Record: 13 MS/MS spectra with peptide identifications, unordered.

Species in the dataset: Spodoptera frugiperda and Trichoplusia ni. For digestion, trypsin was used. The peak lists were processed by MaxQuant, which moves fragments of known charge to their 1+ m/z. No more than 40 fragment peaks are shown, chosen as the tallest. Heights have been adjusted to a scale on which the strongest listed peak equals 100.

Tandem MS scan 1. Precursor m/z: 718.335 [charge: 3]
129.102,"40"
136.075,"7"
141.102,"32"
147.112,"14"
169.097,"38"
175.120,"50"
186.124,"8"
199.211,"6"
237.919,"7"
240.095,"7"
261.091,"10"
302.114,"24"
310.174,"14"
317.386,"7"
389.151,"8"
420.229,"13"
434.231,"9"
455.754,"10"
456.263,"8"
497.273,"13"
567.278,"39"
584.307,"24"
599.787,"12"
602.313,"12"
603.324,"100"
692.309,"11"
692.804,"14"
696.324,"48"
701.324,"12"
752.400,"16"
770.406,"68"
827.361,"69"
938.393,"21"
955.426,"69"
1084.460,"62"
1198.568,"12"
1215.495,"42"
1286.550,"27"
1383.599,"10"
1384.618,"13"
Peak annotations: 147.11 (y_1) | 310.17 (y_2) | 567.28 (y_4) | 696.32 (y_5) | 827.36 (y_6) | 955.43 (y_7) | 1084.46 (y_8) | 1215.50 (y_9) | 1286.55 (y_10) | 1383.60 (y_11) | 692.31 (y_11++) | 602.31 (b_5) | 770.41 (b_7) | 434.23 (b_8++) | 1198.57 (b_11) | 599.79 (b_11++) | 129.10 (y_1-H2O) | 938.39 (y_7-NH3) | 584.31 (b_5-H2O) | 752.40 (b_7-H2O) | 141.10 (internal PA-CO) | 169.10 (internal PA) | 261.09 (internal ME) | 389.15 (internal MEQ) | 136.08 (Y immonium)
Putative IDs: {"KTDKEPAPAMEQMEEQYK": 0.99}
Matched intensity: 71%
Taxon: Trichoplusia ni
Residues the ladder does not order: K1-E5, P6-A7, E15-Q16

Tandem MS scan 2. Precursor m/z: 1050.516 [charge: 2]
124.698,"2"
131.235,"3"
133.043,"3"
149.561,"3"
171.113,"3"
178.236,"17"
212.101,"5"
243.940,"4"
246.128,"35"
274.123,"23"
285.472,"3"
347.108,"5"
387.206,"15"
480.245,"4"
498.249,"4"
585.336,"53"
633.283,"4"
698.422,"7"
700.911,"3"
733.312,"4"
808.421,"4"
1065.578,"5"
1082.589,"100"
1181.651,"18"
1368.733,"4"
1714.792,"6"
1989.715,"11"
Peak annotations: 585.34 (y_5) | 698.42 (y_6) | 1082.59 (y_10) | 1181.65 (y_11) | 274.12 (b_2) | 387.21 (b_3) | 733.31 (b_6) | 1065.58 (y_10-NH3) | 133.04 (a_1) | 246.13 (a_2) | 171.11 (internal IG)
Putative IDs: {"C[Carbamidomethyl]LIGEC[Carbamidomethyl]WVPTADLPNVQK": 0.90}
Matched intensity: 77%
Taxon: Trichoplusia ni
Residues the ladder does not order: C1-L2, G4-C6, P9-D12, P14-K18

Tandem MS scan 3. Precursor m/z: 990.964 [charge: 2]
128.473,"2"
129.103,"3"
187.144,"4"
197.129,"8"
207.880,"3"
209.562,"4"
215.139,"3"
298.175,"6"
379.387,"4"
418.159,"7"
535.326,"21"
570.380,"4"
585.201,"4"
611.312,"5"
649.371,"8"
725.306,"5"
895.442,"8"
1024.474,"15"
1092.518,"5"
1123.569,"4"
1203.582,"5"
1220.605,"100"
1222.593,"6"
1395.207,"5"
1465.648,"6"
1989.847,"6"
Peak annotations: 535.33 (y_4) | 649.37 (y_5) | 895.44 (y_7) | 1024.47 (y_8) | 1220.61 (y_10) | 215.14 (b_2) | 129.10 (y_1-H2O) | 1203.58 (y_10-NH3) | 197.13 (b_2-H2O) | 298.18 (b_3-H2O) | 187.14 (a_2) | 418.16 (internal TSND)
Putative IDs: {"ITTSNDEPVEMDNPYKK": 0.90}
Matched intensity: 75%
Taxon: Trichoplusia ni
Residues the ladder does not order: I1-T2, T3-E7, P8-V9, M11-D12, P14-K17

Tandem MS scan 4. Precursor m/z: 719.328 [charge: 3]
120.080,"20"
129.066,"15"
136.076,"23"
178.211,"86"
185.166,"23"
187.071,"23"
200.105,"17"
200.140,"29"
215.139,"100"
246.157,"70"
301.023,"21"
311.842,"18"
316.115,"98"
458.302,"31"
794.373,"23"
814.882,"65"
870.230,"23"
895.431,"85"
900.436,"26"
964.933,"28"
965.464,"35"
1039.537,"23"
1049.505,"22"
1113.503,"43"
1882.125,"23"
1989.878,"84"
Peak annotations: 246.16 (y_2) | 895.43 (y_8) | 1113.50 (y_10) | 187.07 (b_2) | 316.12 (b_3) | 1049.51 (y_10-CH4SO) | 120.08 (F immonium)
Putative IDs: {"DAEIVGMAQQAM[Oxidation]TDTQFGAR": 0.85}
Matched intensity: 34%
Residues the ladder does not order: D1-A2, I4-Q10, A11-M12, T13-G18, A19-R20

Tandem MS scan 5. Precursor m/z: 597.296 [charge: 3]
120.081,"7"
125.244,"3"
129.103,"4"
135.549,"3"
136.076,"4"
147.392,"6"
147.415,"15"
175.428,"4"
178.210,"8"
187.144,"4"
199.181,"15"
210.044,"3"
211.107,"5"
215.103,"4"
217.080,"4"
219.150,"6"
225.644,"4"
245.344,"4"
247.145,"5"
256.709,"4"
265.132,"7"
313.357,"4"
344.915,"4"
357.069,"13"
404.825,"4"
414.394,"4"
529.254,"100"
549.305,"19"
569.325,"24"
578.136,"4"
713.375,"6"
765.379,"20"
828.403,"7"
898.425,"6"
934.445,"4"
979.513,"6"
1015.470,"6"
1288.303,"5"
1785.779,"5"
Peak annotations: 529.25 (y_4) | 265.13 (y_4++) | 713.38 (y_6) | 828.40 (y_7) | 247.15 (b_2) | 219.15 (a_2) | 120.08 (F immonium)
Putative IDs: {"VFVNIC[Carbamidomethyl]QTDAIPC[Carbamidomethyl]PR": 0.90}
Matched intensity: 39%
Taxon: Trichoplusia ni
Residues the ladder does not order: V1-F2, V3-T8, A10-I11, P12-R15

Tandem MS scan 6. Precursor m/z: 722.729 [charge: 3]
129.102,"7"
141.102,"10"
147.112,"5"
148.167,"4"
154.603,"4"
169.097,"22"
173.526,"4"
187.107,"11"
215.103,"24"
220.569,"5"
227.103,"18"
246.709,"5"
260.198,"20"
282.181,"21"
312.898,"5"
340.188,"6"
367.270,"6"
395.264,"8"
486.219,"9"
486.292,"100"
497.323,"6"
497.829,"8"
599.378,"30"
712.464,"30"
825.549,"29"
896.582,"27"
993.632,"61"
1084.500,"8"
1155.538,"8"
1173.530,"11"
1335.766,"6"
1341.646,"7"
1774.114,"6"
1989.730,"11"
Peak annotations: 147.11 (y_1) | 260.20 (y_2) | 486.29 (y_4) | 599.38 (y_5) | 712.46 (y_6) | 825.55 (y_7) | 896.58 (y_8) | 993.63 (y_9) | 497.32 (y_9++) | 215.10 (b_2) | 1341.65 (b_13) | 129.10 (y_1-H2O) | 1084.50 (b_10-H2O) | 1155.54 (b_11-H2O) | 187.11 (a_2) | 141.10 (internal AP-CO) | 169.10 (internal AP) | 227.10 (internal PE) | 282.18 (internal PAL) | 340.19 (internal IPE) | 395.26 (internal PALI) | 486.22 (internal PETSA) | 497.83 (y_9++ 13C)
Putative IDs: {"VDVDMKPETSAPALIIPEIK": 0.90}
Matched intensity: 88%
Taxon: Trichoplusia ni
Residues the ladder does not order: V1-D2, V3-A11, P17-E18

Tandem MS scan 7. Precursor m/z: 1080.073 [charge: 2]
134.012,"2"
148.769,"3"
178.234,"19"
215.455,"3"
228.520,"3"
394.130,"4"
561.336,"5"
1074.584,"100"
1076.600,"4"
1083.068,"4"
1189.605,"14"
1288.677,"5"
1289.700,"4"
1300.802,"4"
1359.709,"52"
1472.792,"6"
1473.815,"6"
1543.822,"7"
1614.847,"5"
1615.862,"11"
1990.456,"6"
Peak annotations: 561.34 (y_5) | 1074.58 (y_10) | 1189.61 (y_11) | 1288.68 (y_12) | 1359.71 (y_13) | 1472.79 (y_14) | 1543.82 (y_15) | 1614.85 (y_16)
Putative IDs: {"MLGSGVAAIAVDPSLTDTAITR": 0.90}
Matched intensity: 73%
Residues the ladder does not order: M1-V6, P13-D17, T18-R22

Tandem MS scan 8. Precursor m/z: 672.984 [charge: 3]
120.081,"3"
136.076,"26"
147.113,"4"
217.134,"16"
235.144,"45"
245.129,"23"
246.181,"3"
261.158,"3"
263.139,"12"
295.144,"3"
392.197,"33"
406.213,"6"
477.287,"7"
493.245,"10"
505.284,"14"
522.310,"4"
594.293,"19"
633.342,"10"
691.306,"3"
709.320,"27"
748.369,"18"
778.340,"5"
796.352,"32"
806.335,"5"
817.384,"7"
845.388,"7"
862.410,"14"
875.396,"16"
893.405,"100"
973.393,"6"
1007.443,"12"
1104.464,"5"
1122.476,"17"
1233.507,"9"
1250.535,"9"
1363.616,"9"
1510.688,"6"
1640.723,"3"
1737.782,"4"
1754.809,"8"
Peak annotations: 147.11 (y_1) | 246.18 (y_2) | 406.21 (y_3) | 493.25 (y_4) | 594.29 (y_5) | 709.32 (y_6) | 796.35 (y_7) | 893.41 (y_8) | 1007.44 (y_9) | 1122.48 (y_10) | 1250.54 (y_11) | 1363.62 (y_12) | 1510.69 (y_13) | 1754.81 (y_15) | 263.14 (b_2) | 691.31 (y_6-H2O) | 778.34 (y_7-H2O) | 875.40 (y_8-H2O) | 1104.46 (y_10-H2O) | 1233.51 (y_11-NH3) | 1640.72 (y_14-NH3) | 1737.78 (y_15-NH3) | 245.13 (b_2-H2O) | 235.14 (a_2) | 261.16 (internal FL) | 295.14 (internal FF) | 392.20 (internal PFF) | 505.28 (internal PFFL) | 633.34 (internal PFFLQ) | 748.37 (internal PFFLQD) | 120.08 (F immonium) | 136.08 (Y immonium)
Putative IDs: {"YVPFFLQDNPSDTSC[Carbamidomethyl]VK": 0.99}
Matched intensity: 88%
Taxon: Trichoplusia ni
Residues the ladder does not order: Y1-V2, P3-F4

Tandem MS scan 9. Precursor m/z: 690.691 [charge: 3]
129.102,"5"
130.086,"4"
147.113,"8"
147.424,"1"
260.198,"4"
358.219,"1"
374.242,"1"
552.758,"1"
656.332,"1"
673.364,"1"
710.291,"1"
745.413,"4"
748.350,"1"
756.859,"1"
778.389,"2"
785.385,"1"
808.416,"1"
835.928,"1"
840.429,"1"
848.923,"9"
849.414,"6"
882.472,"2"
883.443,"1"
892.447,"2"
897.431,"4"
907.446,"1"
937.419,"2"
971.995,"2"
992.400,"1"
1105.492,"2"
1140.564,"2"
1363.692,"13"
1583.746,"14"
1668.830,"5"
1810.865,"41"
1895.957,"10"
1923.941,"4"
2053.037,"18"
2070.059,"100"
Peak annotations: 147.11 (y_1) | 260.20 (y_2) | 374.24 (y_3) | 656.33 (b_5) | 785.39 (b_6) | 756.86 (b_12++) | 1583.75 (b_13) | 848.92 (b_14++) | 1810.87 (b_15) | 1923.94 (b_16) | 129.10 (y_1-H2O) | 130.09 (y_1-NH3) | 748.35 (b_12-NH3++) | 897.43 (b_15-NH3++) | 1895.96 (a_16) | 2070.06 (parent)
Putative IDs: {"QRLEEEANEREQALNIK": 0.90}
Matched intensity: 74%
Taxon: Trichoplusia ni
Residues the ladder does not order: Q1-E5, A7-Q12

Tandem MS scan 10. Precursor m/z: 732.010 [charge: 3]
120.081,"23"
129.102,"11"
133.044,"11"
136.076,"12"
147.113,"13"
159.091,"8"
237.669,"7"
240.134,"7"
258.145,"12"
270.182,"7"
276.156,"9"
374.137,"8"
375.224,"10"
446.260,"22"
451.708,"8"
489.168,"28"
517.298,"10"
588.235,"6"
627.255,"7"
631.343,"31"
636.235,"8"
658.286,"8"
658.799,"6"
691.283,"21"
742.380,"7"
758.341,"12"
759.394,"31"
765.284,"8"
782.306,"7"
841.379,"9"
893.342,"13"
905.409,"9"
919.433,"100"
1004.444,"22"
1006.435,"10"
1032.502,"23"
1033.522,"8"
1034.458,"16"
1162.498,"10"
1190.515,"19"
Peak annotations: 147.11 (y_1) | 276.16 (y_2) | 375.22 (y_3) | 446.26 (y_4) | 517.30 (y_5) | 631.34 (y_6) | 759.39 (y_7) | 919.43 (y_8) | 1032.50 (y_9) | 270.18 (b_3) | 758.34 (b_7) | 905.41 (b_8) | 1034.46 (b_9) | 1162.50 (b_10) | 258.15 (y_2-H2O) | 742.38 (y_7-NH3) | 451.71 (y_8-NH3++) | 129.10 (a_2) | 374.14 (internal PEM[Oxidation]) | 489.17 (internal PEM[Oxidation]D) | 636.24 (internal PEM[Oxidation]DF) | 120.08 (F immonium) | 133.04 (C(cam) immonium)
Putative IDs: {"VGLPEM[Oxidation]DFEQLC[Carbamidomethyl]QNAAVEK": 0.99}
Matched intensity: 70%
Taxon: Trichoplusia ni
Residues the ladder does not order: V1-L3, P4-D7

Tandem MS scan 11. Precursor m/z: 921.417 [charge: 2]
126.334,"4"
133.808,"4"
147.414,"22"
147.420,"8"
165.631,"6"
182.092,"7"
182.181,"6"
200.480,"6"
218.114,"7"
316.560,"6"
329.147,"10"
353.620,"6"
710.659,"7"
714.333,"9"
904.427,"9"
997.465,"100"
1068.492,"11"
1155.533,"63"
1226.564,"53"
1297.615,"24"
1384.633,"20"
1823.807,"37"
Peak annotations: 714.33 (y_5) | 997.47 (y_7) | 1068.49 (y_8) | 1155.53 (y_9) | 1226.56 (y_10) | 1297.62 (y_11) | 1384.63 (y_12) | 329.15 (b_3) | 182.09 (b_2-H2O)
Putative IDs: {"QAEESAASAPWWSHER": 0.99}
Matched intensity: 70%
Taxon: Trichoplusia ni
Residues the ladder does not order: Q1-E3, P10-W11, W12-R16

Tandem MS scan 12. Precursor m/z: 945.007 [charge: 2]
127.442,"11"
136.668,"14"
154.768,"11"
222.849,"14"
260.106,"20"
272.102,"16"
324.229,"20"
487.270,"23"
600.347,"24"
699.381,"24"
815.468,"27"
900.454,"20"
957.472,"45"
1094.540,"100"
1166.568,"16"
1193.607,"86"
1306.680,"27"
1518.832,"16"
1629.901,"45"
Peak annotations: 487.27 (y_4) | 600.35 (y_5) | 900.45 (y_9) | 957.47 (y_10) | 1094.54 (y_11) | 1193.61 (y_12) | 1306.68 (y_13) | 1629.90 (y_16) | 815.47 (y_16++) | 260.11 (b_2) | 324.23 (internal PII)
Putative IDs: {"MQPIIIVHGGAGDIPQSR": 0.90}
Matched intensity: 78%
Taxon: Trichoplusia ni
Residues the ladder does not order: M1-Q2, P3-I5, G10-D13, P15-R18

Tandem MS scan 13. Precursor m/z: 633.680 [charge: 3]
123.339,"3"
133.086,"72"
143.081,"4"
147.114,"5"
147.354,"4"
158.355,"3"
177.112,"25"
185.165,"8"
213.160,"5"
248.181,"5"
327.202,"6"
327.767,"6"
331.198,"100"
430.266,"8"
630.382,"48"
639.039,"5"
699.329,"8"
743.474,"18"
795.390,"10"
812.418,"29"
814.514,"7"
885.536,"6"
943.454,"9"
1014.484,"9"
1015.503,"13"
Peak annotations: 147.11 (y_1) | 331.20 (y_3) | 430.27 (y_4) | 630.38 (y_6) | 743.47 (y_7) | 814.51 (y_8) | 885.54 (y_9) | 213.16 (b_2) | 327.20 (b_3) | 699.33 (b_6) | 812.42 (b_7) | 943.45 (b_8) | 1014.48 (b_9) | 795.39 (b_7-NH3) | 185.17 (a_2) | 143.08 (internal AA)
Putative IDs: {"VLNDQELMAAALSIVPSK": 0.99}
Matched intensity: 67%
Taxon: Trichoplusia ni
Residues the ladder does not order: V1-L2, D4-E6, S13-I14, P16-S17